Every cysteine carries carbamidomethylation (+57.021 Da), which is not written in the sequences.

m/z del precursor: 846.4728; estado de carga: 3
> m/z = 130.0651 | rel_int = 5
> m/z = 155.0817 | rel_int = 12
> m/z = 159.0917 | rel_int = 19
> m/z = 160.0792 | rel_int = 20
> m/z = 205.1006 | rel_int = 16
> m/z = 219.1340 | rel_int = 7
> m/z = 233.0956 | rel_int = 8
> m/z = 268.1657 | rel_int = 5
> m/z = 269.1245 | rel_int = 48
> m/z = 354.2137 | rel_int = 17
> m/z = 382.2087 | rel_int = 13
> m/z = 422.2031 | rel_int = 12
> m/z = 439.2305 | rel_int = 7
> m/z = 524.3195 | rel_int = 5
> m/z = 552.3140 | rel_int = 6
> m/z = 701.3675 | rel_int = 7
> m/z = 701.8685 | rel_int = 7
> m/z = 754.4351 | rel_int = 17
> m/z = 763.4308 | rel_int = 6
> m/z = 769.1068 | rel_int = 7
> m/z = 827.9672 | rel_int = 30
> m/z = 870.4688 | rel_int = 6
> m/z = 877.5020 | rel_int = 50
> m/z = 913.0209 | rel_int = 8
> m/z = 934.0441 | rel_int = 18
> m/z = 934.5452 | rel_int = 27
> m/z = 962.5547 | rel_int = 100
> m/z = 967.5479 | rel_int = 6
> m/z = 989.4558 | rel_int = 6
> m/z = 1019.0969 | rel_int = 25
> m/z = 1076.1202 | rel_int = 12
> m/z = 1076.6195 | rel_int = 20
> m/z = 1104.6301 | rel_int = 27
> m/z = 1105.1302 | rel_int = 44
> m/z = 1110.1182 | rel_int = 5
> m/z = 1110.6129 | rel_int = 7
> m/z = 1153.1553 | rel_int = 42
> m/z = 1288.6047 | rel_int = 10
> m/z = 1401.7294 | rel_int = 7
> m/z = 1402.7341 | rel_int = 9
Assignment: MTPGNLGIVFGPTLLRPRPTEATV, 90%
Modifications: none; Formula: C114H189N31O32S; Theoretical neutral mass: 2536.3836 Da; Explained intensity: 77%; Bond coverage: 11 of 23; Species: Homo sapiens; Precursor neutral mass: 2536.397 Da; Residues the ladder does not order: M1-T2, G11-R16, P17-A22, T23-V24
Interpreted peaks:
> m/z = 130.0651 | rel_int = 5 | id = ?
> m/z = 155.0817 | rel_int = 12 | id = internal PG
> m/z = 159.0917 | rel_int = 19 | id = ?
> m/z = 160.0792 | rel_int = 20 | id = ?
> m/z = 205.1006 | rel_int = 16 | id = a2
> m/z = 219.1340 | rel_int = 7 | id = y2
> m/z = 233.0956 | rel_int = 8 | id = b2
> m/z = 268.1657 | rel_int = 5 | id = ?
> m/z = 269.1245 | rel_int = 48 | id = internal PGN
> m/z = 354.2137 | rel_int = 17 | id = ?
> m/z = 382.2087 | rel_int = 13 | id = internal PGNL
> m/z = 422.2031 | rel_int = 12 | id = ?
> m/z = 439.2305 | rel_int = 7 | id = internal PGNLG
> m/z = 524.3195 | rel_int = 5 | id = ?
> m/z = 552.3140 | rel_int = 6 | id = internal PGNLGI
> m/z = 701.3675 | rel_int = 7 | id = ?
> m/z = 701.8685 | rel_int = 7 | id = ?
> m/z = 754.4351 | rel_int = 17 | id = y14^2+
> m/z = 763.4308 | rel_int = 6 | id = ?
> m/z = 769.1068 | rel_int = 7 | id = y22^3+
> m/z = 827.9672 | rel_int = 30 | id = y15^2+
> m/z = 870.4688 | rel_int = 6 | id = y8
> m/z = 877.5020 | rel_int = 50 | id = y16^2+
> m/z = 913.0209 | rel_int = 8 | id = ?
> m/z = 934.0441 | rel_int = 18 | id = y17^2+
> m/z = 934.5452 | rel_int = 27 | id = y17^2+ isotope
> m/z = 962.5547 | rel_int = 100 | id = y18^2+
> m/z = 967.5479 | rel_int = 6 | id = ?
> m/z = 989.4558 | rel_int = 6 | id = ?
> m/z = 1019.0969 | rel_int = 25 | id = y19^2+
> m/z = 1076.1202 | rel_int = 12 | id = y20^2+
> m/z = 1076.6195 | rel_int = 20 | id = y20^2+ isotope
> m/z = 1104.6301 | rel_int = 27 | id = y21^2+
> m/z = 1105.1302 | rel_int = 44 | id = y21^2+ isotope
> m/z = 1110.1182 | rel_int = 5 | id = ?
> m/z = 1110.6129 | rel_int = 7 | id = ?
> m/z = 1153.1553 | rel_int = 42 | id = y22^2+
> m/z = 1288.6047 | rel_int = 10 | id = ?
> m/z = 1401.7294 | rel_int = 7 | id = ?
> m/z = 1402.7341 | rel_int = 9 | id = ?

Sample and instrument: Origin (species): Homo sapiens. Conditions of this sample: clinical group: histologically normal; time: adult; material: monocytes; extract: basic reversed-phase peptide fractionation; method: basic reversed-phase fractionation, LTQ Orbitrap Elite; fraction: 06. Fragmentation was carried out by HCD.